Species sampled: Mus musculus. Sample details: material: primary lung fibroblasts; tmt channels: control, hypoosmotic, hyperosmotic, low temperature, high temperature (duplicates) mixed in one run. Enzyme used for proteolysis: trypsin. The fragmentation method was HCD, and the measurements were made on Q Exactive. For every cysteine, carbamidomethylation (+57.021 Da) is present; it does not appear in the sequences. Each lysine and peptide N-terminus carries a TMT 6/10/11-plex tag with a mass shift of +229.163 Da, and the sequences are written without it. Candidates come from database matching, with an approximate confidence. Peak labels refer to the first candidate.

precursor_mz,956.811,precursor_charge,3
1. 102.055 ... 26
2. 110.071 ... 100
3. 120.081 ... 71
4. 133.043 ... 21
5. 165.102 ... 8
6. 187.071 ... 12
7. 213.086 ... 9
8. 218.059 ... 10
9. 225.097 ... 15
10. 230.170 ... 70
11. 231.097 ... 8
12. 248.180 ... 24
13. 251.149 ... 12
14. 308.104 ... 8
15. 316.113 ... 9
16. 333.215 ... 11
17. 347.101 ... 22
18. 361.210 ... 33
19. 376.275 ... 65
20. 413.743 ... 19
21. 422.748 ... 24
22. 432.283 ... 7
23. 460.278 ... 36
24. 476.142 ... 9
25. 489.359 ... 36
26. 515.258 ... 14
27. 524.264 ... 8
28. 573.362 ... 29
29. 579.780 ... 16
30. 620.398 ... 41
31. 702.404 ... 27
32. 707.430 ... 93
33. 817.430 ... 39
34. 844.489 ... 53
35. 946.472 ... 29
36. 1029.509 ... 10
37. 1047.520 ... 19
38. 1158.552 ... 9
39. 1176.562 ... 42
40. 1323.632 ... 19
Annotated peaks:
imm E: 102.055
imm H: 110.071
imm F: 120.081
imm C(cam): 133.043
GE internal: 187.071
ET-H2O internal: 213.086
CG internal: 218.059
HS internal: 225.097
intact tag: 230.170
ET internal: 231.097
LH internal: 251.149
FC internal: 308.104
GEE internal: 316.113
a1: 333.215
CGE internal: 347.101
b1: 361.210
y1: 376.275
y5-H2O++: 413.743
y5++: 422.748
a2: 432.283
b2: 460.278
CGEE internal: 476.142
y2: 489.359
b3: 573.362
y3: 620.398
b4: 702.404
y4: 707.430
b5: 817.430
y5: 844.489
b6: 946.472
b7-H2O: 1029.509
b7: 1047.520
b8-H2O: 1158.552
b8: 1176.562
b9: 1323.632
Ranking:
1. MVIEDETEFCGEELLHSMLK [0.99]
Chemical formula: C119[13C]8H204N26[15N]2O40S3; Calculated mass: 2867.4161 Da; Cleavages seen: 14 of 19; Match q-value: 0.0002